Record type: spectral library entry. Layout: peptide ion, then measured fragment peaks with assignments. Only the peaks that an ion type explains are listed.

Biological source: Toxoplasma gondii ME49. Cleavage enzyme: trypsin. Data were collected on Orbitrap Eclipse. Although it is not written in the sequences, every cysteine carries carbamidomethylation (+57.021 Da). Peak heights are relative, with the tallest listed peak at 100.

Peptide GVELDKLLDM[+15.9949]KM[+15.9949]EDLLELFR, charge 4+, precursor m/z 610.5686
120.080 = 9% "immonium F"
129.101 = 100% "a2"
157.096 = 27% "b2"
175.118 = 15% "y1"
286.140 = 10% "b3"
322.188 = 18% "y2"
435.272 = 36% "y3"
564.314 = 85% "y4"
677.398 = 37% "y5"
681.017 = 7% "y16^3+"
696.863 = 8% "y11-CH4SO^2+"
718.712 = 9% "y17^3+"
728.863 = 12% "y11^2+"
754.376 = 7% "y12-CH4SO^2+"
755.427 = 10% "b7"
755.721 = 11% "b19^3+"
761.724 = 17% "y18^3+"
786.382 = 8% "y12^2+"
790.481 = 16% "y6"
825.392 = 14% "b14^2+"
867.461 = 7% "y14-CH4SO^2+"
899.461 = 6% "y14^2+"
905.508 = 10% "y7"
1034.553 = 17% "y8"
1117.589 = 9% "y9-CH4SO"
1181.591 = 8% "y9"
Confidence in the match: 99%

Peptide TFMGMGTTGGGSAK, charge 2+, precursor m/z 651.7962
104.053 = 8% "immonium M"
120.081 = 7% "immonium F"
129.102 = 2% "y1-H2O"
147.113 = 4% "y1"
189.070 = 6% "internal MG"
221.129 = 100% "a2"
249.124 = 53% "b2"
305.181 = 2% "y3"
336.138 = 2% "internal FMG"
362.155 = 2% "b3-H2O"
362.205 = 4% "y4"
419.226 = 4% "y5"
437.187 = 6% "b4"
476.249 = 14% "y6"
518.733 = 3% "y12-H2O^2+"
527.737 = 2% "y12^2+"
577.296 = 15% "y7"
678.344 = 12% "y8"
717.354 = 6% "y9-H2O"
735.365 = 59% "y9"
848.392 = 2% "y10-H2O"
866.404 = 21% "y10"
905.420 = 9% "y11-H2O"
923.427 = 89% "y11"
1036.456 = 9% "y12-H2O"
1054.467 = 76% "y12"
Confidence in the match: 99%

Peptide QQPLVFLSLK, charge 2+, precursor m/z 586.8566
84.044 = 7% "immonium Q-NH3"
86.096 = 21% "immonium L/I"
120.080 = 21% "immonium F"
129.102 = 9% "y1-H2O"
147.112 = 11% "y1"
183.150 = 15% "internal PL-CO"
211.144 = 12% "internal PL"
239.114 = 23% "b2-H2O"
240.098 = 25% "b2-NH3"
257.125 = 15% "b2"
310.214 = 7% "internal PLV"
337.153 = 6% "b3-NH3"
347.229 = 8% "y3"
457.284 = 8% "internal PLVF"
458.799 = 24% "y8^2+"
570.365 = 7% "internal PLVFL"
577.852 = 41% "parent-H2O^2+"
607.383 = 33% "y5"
695.392 = 7% "b6-H2O"
706.452 = 32% "y6"
819.532 = 17% "y7"
916.588 = 100% "y8"
Confidence in the match: 99%

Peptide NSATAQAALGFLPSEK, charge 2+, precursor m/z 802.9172
120.080 = 15% "immonium F"
129.101 = 9% "y1-H2O"
202.082 = 22% "b2"
273.120 = 19% "b3"
356.159 = 11% "b4-H2O"
374.168 = 11% "b4"
427.195 = 9% "b5-H2O"
460.242 = 100% "y4"
573.329 = 17% "y5"
720.393 = 8% "y6"
777.416 = 43% "y7"
890.500 = 31% "y8"
961.535 = 31% "y9"
1032.576 = 30% "y10"
1143.608 = 13% "y11-NH3"
1160.635 = 23% "y11"
1231.667 = 19% "y12"
1332.724 = 21% "y13"
1403.762 = 8% "y14"
Confidence in the match: 99%

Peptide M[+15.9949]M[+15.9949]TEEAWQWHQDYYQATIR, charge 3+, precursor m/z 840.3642
110.071 = 23% "immonium H"
159.091 = 26% "immonium W"
175.119 = 20% "y1"
231.080 = 31% "b2-CH4SO"
295.079 = 52% "b2"
460.288 = 21% "y4"
647.815 = 24% "y10^2+"
740.852 = 27% "y11^2+"
751.413 = 26% "y6"
796.376 = 26% "y12-NH3^2+"
897.921 = 35% "y13^2+"
898.424 = 49% "y13^2+ isotope"
914.474 = 40% "y7"
933.441 = 35% "y14^2+"
933.946 = 48% "y14^2+ isotope"
989.457 = 20% "y15-NH3^2+"
997.966 = 22% "y15^2+"
998.463 = 43% "y15^2+ isotope"
1029.504 = 56% "y8"
1053.482 = 17% "y16-H2O^2+"
1062.483 = 18% "y16^2+"
1113.009 = 31% "y17^2+"
1157.560 = 100% "y9"
1294.620 = 70% "y10"
1480.703 = 39% "y11"
Confidence in the match: 99%

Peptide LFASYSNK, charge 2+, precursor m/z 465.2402
84.080 = 9% "immonium K-NH3"
86.096 = 98% "immonium L/I"
120.081 = 89% "immonium F"
129.102 = 20% "y1-H2O"
136.076 = 18% "immonium Y"
147.113 = 8% "y1"
233.165 = 94% "a2"
261.158 = 38% "b2"
348.188 = 25% "y3"
511.252 = 18% "y4"
598.283 = 35% "y5"
651.307 = 7% "b6-H2O"
669.320 = 100% "b6"
816.388 = 39% "y7"
Confidence in the match: 99%